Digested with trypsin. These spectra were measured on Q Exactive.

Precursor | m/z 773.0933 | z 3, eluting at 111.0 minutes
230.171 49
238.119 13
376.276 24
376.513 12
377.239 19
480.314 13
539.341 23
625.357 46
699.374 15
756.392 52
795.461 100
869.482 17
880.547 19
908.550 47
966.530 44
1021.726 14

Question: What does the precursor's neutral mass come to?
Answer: With 1.00728 as the proton mass, (m/z − 1.00728) × 3 = 2316.258 Da.

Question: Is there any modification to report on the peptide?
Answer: Yes. Modification list: a TMT 6/10/11-plex tag on the N-terminus, carbamidomethylation on C15 and a TMT 6/10/11-plex tag on K17.

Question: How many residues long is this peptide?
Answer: 17 residues.

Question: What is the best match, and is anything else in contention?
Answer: [+229.1629]-FFTLGLPTGSTPLGC[+57.0215]YK[+229.1629]
Reliability: 0.99
Close rivals: none in contention

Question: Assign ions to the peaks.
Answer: 376.276 = y1 | 539.341 = y2 | 699.374 = y3 | 756.392 = y4 | 869.482 = y5 | 966.530 = y6 | 377.239 = b1 | 625.357 = b3 | 795.461 = b5 | 908.550 = b6 | 880.547 = a6 | 230.171 = tag ion